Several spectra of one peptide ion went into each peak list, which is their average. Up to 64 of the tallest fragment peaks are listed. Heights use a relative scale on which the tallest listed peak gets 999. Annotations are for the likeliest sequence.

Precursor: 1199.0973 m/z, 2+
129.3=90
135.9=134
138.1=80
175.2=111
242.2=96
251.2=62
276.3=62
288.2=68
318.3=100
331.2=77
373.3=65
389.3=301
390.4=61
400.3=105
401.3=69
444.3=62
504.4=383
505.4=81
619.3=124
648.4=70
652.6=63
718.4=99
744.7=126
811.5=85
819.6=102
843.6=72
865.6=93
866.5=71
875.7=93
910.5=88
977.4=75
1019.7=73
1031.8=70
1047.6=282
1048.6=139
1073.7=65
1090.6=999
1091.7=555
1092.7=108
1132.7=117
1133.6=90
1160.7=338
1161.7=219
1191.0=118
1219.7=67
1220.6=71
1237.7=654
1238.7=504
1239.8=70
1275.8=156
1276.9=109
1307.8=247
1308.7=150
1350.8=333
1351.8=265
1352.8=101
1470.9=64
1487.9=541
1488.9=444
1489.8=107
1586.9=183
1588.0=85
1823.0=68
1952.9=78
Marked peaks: [(175.2, "y1"), (276.3, "y2"), (389.3, "y3"), (504.4, "y4"), (718.4, "y6"), (865.6, "y7"), (1090.6, "y9"), (1237.7, "y10"), (1350.8, "y11"), (1487.9, "y12"), (744.7, "y12 2+"), (1586.9, "y13"), (875.7, "y14 2+"), (318.3, "b3"), (648.4, "b6"), (811.5, "b7"), (910.5, "b8"), (1047.6, "b9"), (1160.7, "b10"), (1307.8, "b11"), (1073.7, "y9-NH3"), (1219.7, "y10-H2O"), (1220.6, "y10-NH3"), (1470.9, "y12-NH3"), (1019.7, "a9"), (1132.7, "a10"), (619.3, "y5 or y10 2+"), (1191.0, "p-NH3 2+"), (390.4, "y3 isotope"), (1048.6, "b9 isotope"), (1091.7, "y9 isotope"), (1161.7, "b10 isotope"), (1238.7, "y10 isotope"), (1308.7, "b11 isotope"), (1351.8, "y11 isotope"), (1488.9, "y12 isotope"), (1588.0, "y13 isotope")]
Top candidate: GFIQSDYVHLFPQFVDDITR 0.99
Chemical formula: C112H161N27O32 | Theoretical neutral mass: 2396.1801 Da | Intensity explained: 78% | Backbone bonds with an ion: 13 of 19 | Residues the ladder does not order: G1-I3, Q4-D6, P12-Q13, V15-D16

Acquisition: Sample source (organism): Zea mays. Precursor fragmentation: HCD. The fragment scans are low resolution (about ±0.5 m/z).